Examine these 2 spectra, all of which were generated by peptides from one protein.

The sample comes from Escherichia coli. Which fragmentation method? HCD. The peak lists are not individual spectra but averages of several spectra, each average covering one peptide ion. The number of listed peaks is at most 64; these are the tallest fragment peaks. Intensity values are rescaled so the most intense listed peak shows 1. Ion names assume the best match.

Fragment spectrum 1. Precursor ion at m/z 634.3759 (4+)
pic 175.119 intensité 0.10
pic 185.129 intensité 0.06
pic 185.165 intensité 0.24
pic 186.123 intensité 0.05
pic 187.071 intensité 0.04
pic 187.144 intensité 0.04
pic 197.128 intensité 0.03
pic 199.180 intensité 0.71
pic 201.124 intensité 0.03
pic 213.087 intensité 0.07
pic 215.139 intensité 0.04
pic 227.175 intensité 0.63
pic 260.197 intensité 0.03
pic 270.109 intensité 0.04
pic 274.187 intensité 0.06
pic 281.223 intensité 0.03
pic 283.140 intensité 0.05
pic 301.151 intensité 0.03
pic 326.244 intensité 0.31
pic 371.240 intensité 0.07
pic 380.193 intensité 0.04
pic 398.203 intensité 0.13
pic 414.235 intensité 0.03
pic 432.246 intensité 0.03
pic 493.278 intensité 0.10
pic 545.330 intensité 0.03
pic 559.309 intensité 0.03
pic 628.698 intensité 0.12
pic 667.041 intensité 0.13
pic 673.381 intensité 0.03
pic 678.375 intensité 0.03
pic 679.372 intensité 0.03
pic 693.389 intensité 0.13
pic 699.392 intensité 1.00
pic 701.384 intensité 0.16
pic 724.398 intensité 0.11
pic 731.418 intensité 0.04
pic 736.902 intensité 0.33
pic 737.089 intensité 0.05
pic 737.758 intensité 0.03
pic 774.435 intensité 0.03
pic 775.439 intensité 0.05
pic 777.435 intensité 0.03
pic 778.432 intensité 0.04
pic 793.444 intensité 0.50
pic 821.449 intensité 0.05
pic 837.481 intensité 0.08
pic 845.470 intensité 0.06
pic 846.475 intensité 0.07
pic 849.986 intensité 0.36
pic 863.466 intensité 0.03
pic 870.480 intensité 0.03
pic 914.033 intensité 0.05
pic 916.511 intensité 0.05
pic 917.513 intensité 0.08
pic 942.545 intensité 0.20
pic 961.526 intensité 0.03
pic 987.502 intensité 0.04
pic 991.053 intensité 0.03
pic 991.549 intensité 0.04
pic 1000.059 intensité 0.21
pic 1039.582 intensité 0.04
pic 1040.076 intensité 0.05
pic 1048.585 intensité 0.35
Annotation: 699.392 y19³⁺ | 199.180 a2 | 227.175 b2 | 793.444 y14²⁺ | 849.986 y15²⁺ | 1048.585 y19²⁺ | 736.902 y13²⁺ | 326.244 b3 | 1000.059 y18²⁺ | 942.545 y17²⁺ | 701.384 y12²⁺ | 398.203 internal PN(+0.98)GK | 667.041 y18³⁺ | 628.698 y17³⁺ | 175.119 y1 | 371.240 y3 | 213.087 internal PN(+0.98) | 185.129 internal IA | 274.187 y2 | 914.033 y16²⁺ | 1040.076 y19-NH3²⁺ | 186.123 y3²⁺ | 737.089 y20³⁺ | 991.549 y18-NH3²⁺ | 270.109 internal PN(+0.98)G | 987.502 y8-NH3 | 1039.582 y19-H2O²⁺ | 301.151 internal N(+0.98)GK | 414.235 internal N(+0.98)GKI | 991.053 y18-H2O²⁺ | 197.128 internal PV | 559.309 y9²⁺
Hits:
1. IIVIPN(+0.98)GKIIAGNIINFSREPVR - very strong

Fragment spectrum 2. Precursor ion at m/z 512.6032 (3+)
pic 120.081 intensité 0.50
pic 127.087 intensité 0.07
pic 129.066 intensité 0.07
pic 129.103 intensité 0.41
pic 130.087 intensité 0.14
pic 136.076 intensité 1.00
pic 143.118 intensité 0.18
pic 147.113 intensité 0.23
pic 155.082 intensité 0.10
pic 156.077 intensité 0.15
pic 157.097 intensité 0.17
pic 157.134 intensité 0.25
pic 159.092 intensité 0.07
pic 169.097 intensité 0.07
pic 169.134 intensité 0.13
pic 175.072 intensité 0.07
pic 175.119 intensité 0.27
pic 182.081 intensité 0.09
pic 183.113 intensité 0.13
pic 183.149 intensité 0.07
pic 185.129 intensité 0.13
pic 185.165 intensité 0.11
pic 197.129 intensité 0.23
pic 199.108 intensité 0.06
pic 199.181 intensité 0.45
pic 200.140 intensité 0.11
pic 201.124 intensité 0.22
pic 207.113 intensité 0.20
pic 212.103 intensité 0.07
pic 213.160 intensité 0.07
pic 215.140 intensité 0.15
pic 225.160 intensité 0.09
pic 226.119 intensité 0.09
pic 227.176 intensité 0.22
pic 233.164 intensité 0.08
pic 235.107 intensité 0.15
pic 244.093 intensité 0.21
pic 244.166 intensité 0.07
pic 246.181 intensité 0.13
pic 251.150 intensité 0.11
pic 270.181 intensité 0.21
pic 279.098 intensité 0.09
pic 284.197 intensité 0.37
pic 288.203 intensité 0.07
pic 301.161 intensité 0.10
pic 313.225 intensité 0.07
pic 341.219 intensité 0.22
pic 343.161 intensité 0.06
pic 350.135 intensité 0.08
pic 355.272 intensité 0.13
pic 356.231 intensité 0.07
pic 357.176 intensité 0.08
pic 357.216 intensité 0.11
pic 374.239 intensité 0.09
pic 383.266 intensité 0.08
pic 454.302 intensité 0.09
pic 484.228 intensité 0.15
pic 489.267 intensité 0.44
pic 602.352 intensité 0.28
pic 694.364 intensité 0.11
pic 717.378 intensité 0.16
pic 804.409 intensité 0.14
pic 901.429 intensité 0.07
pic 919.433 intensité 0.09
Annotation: 136.076 immonium Y | 199.181 a2 | 489.267 y4 | 129.103 y1-H2O | 284.197 b3 | 602.352 y5 | 147.113 y1 | 227.176 b2 | 341.219 internal IGVA | 270.181 internal IGV | 717.378 y6 | 130.087 y1-NH3 | 804.409 y7 | 246.181 y2 | 355.272 a4 | 357.216 y3-NH3 | 374.239 y3 | 919.433 y8 | 454.302 b5 | 383.266 b4 | 357.176 internal IDQ | 350.135 internal AYD | 356.231 y3-H2O | 901.429 y8-H2O | 343.161 internal DQV
Hits:
1. IIGVAYDSDIDQVK - very strong

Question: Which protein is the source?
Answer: Small-conductance mechanosensitive channel (mscS, P0C0S1).

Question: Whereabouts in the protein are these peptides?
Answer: IIVIPNGKIIAGNIINFSREPVR (162-184), IIGVAYDSDIDQVK (189-202).

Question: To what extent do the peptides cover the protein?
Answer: 37 of 286 amino acid residues (13%).